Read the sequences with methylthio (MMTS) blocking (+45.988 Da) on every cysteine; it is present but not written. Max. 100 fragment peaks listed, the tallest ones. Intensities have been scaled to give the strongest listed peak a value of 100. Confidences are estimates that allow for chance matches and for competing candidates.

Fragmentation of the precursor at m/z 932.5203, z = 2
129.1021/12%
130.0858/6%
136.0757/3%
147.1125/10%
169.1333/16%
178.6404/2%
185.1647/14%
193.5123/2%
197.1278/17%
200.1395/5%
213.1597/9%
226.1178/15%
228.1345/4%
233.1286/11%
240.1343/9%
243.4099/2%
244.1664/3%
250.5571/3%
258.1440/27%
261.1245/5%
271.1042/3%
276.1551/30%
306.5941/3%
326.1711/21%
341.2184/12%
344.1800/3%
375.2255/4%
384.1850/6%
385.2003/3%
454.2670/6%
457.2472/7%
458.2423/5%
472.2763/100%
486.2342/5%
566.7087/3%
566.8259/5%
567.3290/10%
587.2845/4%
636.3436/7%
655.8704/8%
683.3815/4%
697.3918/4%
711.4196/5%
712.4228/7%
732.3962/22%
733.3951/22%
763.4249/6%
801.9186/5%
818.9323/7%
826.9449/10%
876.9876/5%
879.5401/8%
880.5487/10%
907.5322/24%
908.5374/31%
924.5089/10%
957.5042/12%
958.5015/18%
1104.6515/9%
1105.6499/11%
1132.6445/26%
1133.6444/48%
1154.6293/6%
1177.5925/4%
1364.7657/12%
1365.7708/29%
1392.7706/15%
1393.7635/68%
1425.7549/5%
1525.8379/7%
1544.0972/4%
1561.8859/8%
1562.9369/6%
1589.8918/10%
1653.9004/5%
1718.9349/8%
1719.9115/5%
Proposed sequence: IVQVDRPVPQPYPVEK (confidence 0.99)
Formula: C86H138N22O24 | Calculated monoisotopic mass: 1863.0254 Da | Precursor error: +0.3 ppm | Intensity explained: 45% | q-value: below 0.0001 | From protein: Titin-like (LOC103505019, A0A1S4E664) | Species: Diaphorina citri | Neutral mass: 1863.026 Da | Order not fixed by the main ion series: I1-V2, V4-R6, P7-V8, P9-Q10, P11-Y12
Ion assignments:
ion	m/z
y4	472.2763
y2	276.1551
y2-H2O	258.1440
b10	1132.6445
b8	907.5322
y6	732.3962
int. PVE	326.1711
b12	1392.7706
a2	185.1647
y8	957.5042
b3	341.2184
y1-H2O	129.1021
a12	1364.7657
a10 isotope	1105.6499
y1	147.1125
a10	1104.6515
b2	213.1597
a8	879.5401
int. PYPV	457.2472
b8++	454.2670
y1-NH3	130.0858
int. PQPY	486.2342
b6	711.4196
b10++	566.8259
y3	375.2255
imm Y	136.0757

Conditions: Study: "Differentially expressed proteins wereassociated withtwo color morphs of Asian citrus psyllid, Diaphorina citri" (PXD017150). The sample was sourced from Diaphorina citri. Cleavage enzyme: trypsin. Data acquired on Q Exactive.